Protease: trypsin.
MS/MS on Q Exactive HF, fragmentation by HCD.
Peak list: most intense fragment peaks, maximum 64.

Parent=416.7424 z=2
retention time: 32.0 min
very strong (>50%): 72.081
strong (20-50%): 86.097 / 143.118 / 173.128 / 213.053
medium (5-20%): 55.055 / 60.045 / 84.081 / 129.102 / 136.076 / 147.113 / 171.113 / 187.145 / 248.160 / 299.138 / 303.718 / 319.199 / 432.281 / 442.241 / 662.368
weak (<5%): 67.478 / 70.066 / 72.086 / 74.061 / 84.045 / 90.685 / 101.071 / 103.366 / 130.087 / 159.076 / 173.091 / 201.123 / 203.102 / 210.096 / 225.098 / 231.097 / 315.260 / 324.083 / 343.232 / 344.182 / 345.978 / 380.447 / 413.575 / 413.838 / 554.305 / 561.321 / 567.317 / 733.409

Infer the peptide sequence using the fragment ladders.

Taking the precursor at m/z 416.7424 with its charge of 2+, we get a neutral mass of 831.470 Da.

The y series is read from the C-terminus and starts from water plus a proton (19.018):
y1 147.113: +128.095 = K
y2 248.160: +101.047 = T
y3 319.199: +71.039 = A
y4 432.281: +113.082 = L/I
y5 561.321: +129.040 = E
y6 662.368: +101.047 = T
y7 733.409: +71.041 = A
Intact peptide (MH+) less the final y ion: 99.07 = V

It matches VATELATK, which is 831.470 Da by calculation. The ladders do not distinguish L from I.

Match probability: 99%
Ions assigned: imm(V) 72.081, imm(T) 74.061, imm(E-18) 84.045, imm(K-17) 84.081, imm(L/I) 86.097, y1-18 129.102, y1-17 130.087, a2 143.118, y1 147.113, b2 171.113, int(AT) 173.091, int(TE-28) 203.102, int(TE) 231.097, y2 248.160, y3 319.199, int(TEL) 344.182, y4 432.281, y5 561.321, b6-18 567.317, y6 662.368, y7 733.409